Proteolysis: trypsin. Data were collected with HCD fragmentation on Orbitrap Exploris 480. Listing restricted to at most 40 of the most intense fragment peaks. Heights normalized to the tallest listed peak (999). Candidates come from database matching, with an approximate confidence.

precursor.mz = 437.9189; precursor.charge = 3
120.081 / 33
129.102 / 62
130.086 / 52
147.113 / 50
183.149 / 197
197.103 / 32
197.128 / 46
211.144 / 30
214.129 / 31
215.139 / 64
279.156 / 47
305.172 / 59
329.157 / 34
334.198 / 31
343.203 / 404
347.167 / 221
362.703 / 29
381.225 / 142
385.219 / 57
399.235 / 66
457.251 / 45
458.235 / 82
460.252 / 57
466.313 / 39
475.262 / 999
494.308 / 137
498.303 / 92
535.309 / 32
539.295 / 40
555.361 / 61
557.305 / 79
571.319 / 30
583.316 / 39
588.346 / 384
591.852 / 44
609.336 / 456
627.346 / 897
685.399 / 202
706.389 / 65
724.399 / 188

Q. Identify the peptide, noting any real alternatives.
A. ELRLDPIGRDK [secure]

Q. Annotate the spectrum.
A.
* 129.102 = y1-H2O
* 130.086 = y1-NH3
* 147.113 = y1
* 183.149 = internal PI-CO
* 211.144 = internal PI
* 214.129 = internal GR
* 215.139 = a2
* 305.172 = b5-H2O++
* 329.157 = internal GRD
* 334.198 = y6-H2O++
* 343.203 = y6++
* 362.703 = b6++
* 381.225 = b3-H2O
* 385.219 = internal RLD
* 399.235 = b3
* 457.251 = y4-H2O
* 458.235 = y4-NH3
* 475.262 = y4
* 494.308 = b4-H2O
* 498.303 = internal LRLD
* 535.309 = y9++
* 539.295 = internal PIGRD
* 571.319 = y5-NH3
* 583.316 = b10++
* 588.346 = y5
* 591.852 = y10++
* 609.336 = b5-H2O
* 627.346 = b5
* 685.399 = y6
* 706.389 = b6-H2O
* 724.399 = b6

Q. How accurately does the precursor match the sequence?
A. A theoretical m/z of 437.9175 puts the error at +3.2 ppm.